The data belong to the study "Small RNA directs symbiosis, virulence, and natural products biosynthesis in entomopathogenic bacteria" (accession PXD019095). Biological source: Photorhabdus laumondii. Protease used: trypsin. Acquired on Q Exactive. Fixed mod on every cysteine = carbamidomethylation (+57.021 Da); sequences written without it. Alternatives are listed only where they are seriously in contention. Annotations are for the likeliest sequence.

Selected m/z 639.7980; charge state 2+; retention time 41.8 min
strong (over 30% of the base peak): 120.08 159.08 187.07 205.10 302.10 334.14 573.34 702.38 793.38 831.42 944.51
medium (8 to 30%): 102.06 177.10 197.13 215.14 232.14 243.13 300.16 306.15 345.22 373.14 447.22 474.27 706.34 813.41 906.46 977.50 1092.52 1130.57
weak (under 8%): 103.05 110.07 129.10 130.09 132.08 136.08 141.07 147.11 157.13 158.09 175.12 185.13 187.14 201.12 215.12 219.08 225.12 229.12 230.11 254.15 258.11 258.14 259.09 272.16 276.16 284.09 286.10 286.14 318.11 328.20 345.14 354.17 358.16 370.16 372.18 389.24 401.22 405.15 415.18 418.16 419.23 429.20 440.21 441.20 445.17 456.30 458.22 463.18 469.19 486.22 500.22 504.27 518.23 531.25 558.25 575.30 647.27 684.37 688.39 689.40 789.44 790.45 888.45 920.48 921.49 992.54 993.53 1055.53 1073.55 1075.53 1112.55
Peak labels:
  147.11 y(1)+
  276.16 y(2)+
  389.24 y(3)+
  504.27 y(4)+
  575.30 y(5)+
  706.34 y(6)+
  793.38 y(7)+
  906.46 y(8)+
  977.50 y(9)+
  1092.52 y(10)+
  187.07 b(2)+
  302.10 b(3)+
  373.14 b(4)+
  486.22 b(5)+
  129.10 y(1)-H2O+
  130.09 y(1)-NH3+
  258.14 y(2)-H2O+
  888.45 y(8)-H2O+
  284.09 b(3)-H2O+
  159.08 a(2)+
  345.14 a(4)+
  458.22 a(5)+
  254.15 int(ALS-H2O)
  258.11 int(ADA)
  272.16 int(ALS)
  300.16 int(DAL)
  318.11 int(MAD)
  358.16 int(DLE)
  405.15 int(SMAD)
  429.20 int(ADLE)
  102.06 E immonium
Leading candidate: DADALSMADLEK 99%
Modified residues: none
Elemental formula: C52H87N13O22S
Monoisotopic mass: 1277.5809 Da
Precursor mass error: +0.4 ppm
Bond coverage: 10 of 11
From protein: Dihydrolipoyllysine-residue succinyltransferase component of 2-oxoglutarate dehydrogenase complex (odhB, A0A6L9JJH7)
Residues: 287-298
Species: Photorhabdus laumondii
Likely interfering peptide: FGEIEEVELGR (2+, m/z 639.32): y(1)+ 175.12, b(2)+ 205.10, y(2)+ 232.14, b(3)+ 334.14, y(3)+ 345.22, b(4)+ 447.22, y(4)+ 474.27, y(5)+ 573.34, y(6)+ 702.38, y(7)+ 831.42, y(8)+ 944.51, y(9)+ 1073.55, y(10)+ 1130.57